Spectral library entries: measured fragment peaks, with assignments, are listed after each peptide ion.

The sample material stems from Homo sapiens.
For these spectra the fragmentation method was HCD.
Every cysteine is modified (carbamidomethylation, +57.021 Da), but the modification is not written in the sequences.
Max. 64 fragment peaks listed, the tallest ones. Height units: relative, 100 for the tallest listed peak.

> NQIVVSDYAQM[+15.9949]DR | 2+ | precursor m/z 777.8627
115.050;3.1% | 122.181;3.8% | 127.021;2.4% | 132.077;21.4% | 175.119;6.4% y1 | 209.055;3.8%
225.559;3.5% | 226.082;27.3% b2-NH3 | 243.109;100.0% b2 | 294.952;5.1% | 311.173;5.1% | 339.167;7.8% b3-NH3
356.192;68.2% b3 | 441.238;4.4% | 455.262;17.7% b4 | 525.775;4.6% | 636.271;6.9% y5 | 799.342;9.7% y6
850.353;5.7% | 914.371;8.4% y7 | 937.398;24.1% y8-CH4SO | 979.520;10.0% | 1001.400;56.8% y8 | 1036.463;25.8% y9-CH4SO
1100.470;50.3% y9 | 1107.964;5.2% | 1135.535;31.9% y10-CH4SO | 1199.548;43.2% y10 | 1248.630;9.5% y11-CH4SO | 1312.614;20.3% y11
Match confidence: 0.99

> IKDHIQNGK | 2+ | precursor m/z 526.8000
74.061;7.6% | 84.045;2.7% immonium Q-NH3 | 84.081;51.9% immonium K-NH3 | 86.097;23.5% immonium L/I | 87.080;7.1% | 101.072;2.8% immonium Q
101.108;5.7% immonium K | 102.055;2.5% | 110.072;11.4% immonium H | 112.087;10.9% | 129.102;100.0% y1-H2O | 129.112;3.5%
130.086;6.1% y1-NH3 | 147.113;20.0% y1 | 159.076;5.5% | 175.119;9.3% | 204.134;6.5% y2 | 218.150;2.5%
240.134;2.9% | 242.187;10.3% b2 | 246.181;6.3% | 253.093;2.9% int DH | 318.177;7.4% y3 | 357.215;6.4% b3
374.634;3.0% | 403.144;13.8% | 406.207;8.1% y7++ | 427.657;5.5% | 442.174;6.1% | 446.240;16.2% y4
449.654;2.9% | 454.244;2.8% | 461.743;3.0% y8-NH3++ | 463.243;8.8% | 463.751;2.9% | 466.276;3.0% a4
470.255;23.6% y8++ | 471.651;3.0% | 474.726;12.3% | 480.164;12.7% | 486.162;3.2% | 493.301;7.1%
493.922;4.6% | 494.269;6.1% b4 | 494.756;2.7% | 495.169;5.3% | 504.173;3.2% | 508.293;5.0%
509.271;6.5% | 512.763;2.5% | 517.726;10.1% | 517.795;5.6% p-H2O++ | 518.292;25.3% | 518.786;13.7%
559.319;10.0% y5 | 607.355;5.7% b5 | 692.308;2.5% | 696.380;10.3% y6 | 793.360;8.6% | 794.374;6.7% y7-NH3
807.326;6.8% | 811.404;36.1% y7 | 849.452;2.6% b7 | 939.485;5.6%
Match confidence: 0.99

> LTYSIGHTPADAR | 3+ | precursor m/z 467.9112
110.072;15.1% immonium H | 112.087;10.5% immonium R-NH3 | 120.081;13.9% | 125.108;7.9% | 129.102;50.7% | 136.076;61.5% immonium Y
142.123;27.9% | 147.113;13.1% | 152.107;13.6% | 157.134;14.8% | 162.055;7.3% | 169.134;10.4%
173.129;9.6% int SI-CO | 175.119;20.5% y1 | 184.132;11.0% | 185.128;8.3% | 187.144;69.3% a2 | 197.129;8.6% b2-H2O
201.124;6.9% int SI | 215.139;38.7% b2 | 237.123;14.7% | 246.156;100.0% y2 | 251.102;9.2% int YS | 312.610;6.7%
326.711;12.1% | 334.138;7.2% | 334.638;13.7% | 339.145;14.9% | 362.147;6.4% | 375.187;7.5% y7-H2O++
375.234;25.3% | 377.217;10.2% | 382.679;9.0% | 384.192;8.1% y7++ | 396.658;6.9% | 403.701;10.8% y8-H2O++
404.673;20.9% | 412.704;11.3% y8++ | 424.702;7.2% | 446.697;21.6% | 459.256;6.9% | 460.242;6.6% y9-H2O++
503.757;12.4% y10-H2O++ | 512.763;26.0% y10++ | 528.280;10.6% | 529.274;55.2% y5 | 555.363;16.4% | 558.269;6.5%
585.289;18.9% y11-H2O++ | 594.297;45.3% y11++ | 630.320;28.2% y6 | 635.812;10.0% y12-H2O++ | 638.872;6.7% | 641.305;7.2%
644.818;28.5% y12++ | 652.415;17.3% | 656.372;11.3% | 659.312;10.7% | 665.268;8.3% | 749.471;14.5%
752.344;10.9% | 767.378;11.7% y7 | 824.405;28.0% y8 | 942.432;8.4%
Match confidence: 0.99

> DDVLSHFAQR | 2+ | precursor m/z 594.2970
110.072;16.3% immonium H | 120.081;27.6% immonium F | 129.103;14.5% | 130.087;4.2% | 136.076;20.2% | 147.113;14.2%
159.092;7.0% | 167.056;4.4% | 173.129;4.3% int LS-CO | 175.119;31.2% y1 | 183.150;19.2% | 185.165;9.1%
187.144;12.9% | 197.129;4.2% | 201.123;14.3% int LS | 211.144;8.8% | 215.140;10.7% | 221.085;4.1%
225.098;8.5% int SH | 229.118;7.3% | 231.061;23.0% b2 | 239.095;21.7% | 243.135;8.6% | 272.173;12.6%
277.119;7.0% | 284.010;6.8% | 285.010;43.8% | 286.010;10.7% | 299.063;25.1% | 300.062;8.9%
302.136;10.0% a3 | 312.156;7.9% | 329.675;20.7% y5++ | 330.131;45.6% b3 | 330.170;7.8% | 355.071;98.8%
357.069;13.3% | 373.192;30.9% y6++ | 374.216;19.5% y3 | 418.997;6.7% | 429.734;16.6% y7++ | 454.974;9.1%
479.268;20.6% y8++ | 504.277;9.4% | 521.284;39.5% y4 | 537.311;9.6% | 538.318;20.6% | 585.283;12.0%
617.361;14.0% | 658.344;42.8% y5 | 707.420;7.7% | 707.920;8.6% | 719.393;9.1% | 745.374;100.0% y6
746.392;47.9% | 777.395;9.5% | 784.407;4.3% | 796.457;4.3% | 812.491;6.8% | 812.990;11.3%
858.458;52.5% y7 | 960.541;9.7% | 979.547;17.4% | 1075.559;7.7%
Match confidence: 0.99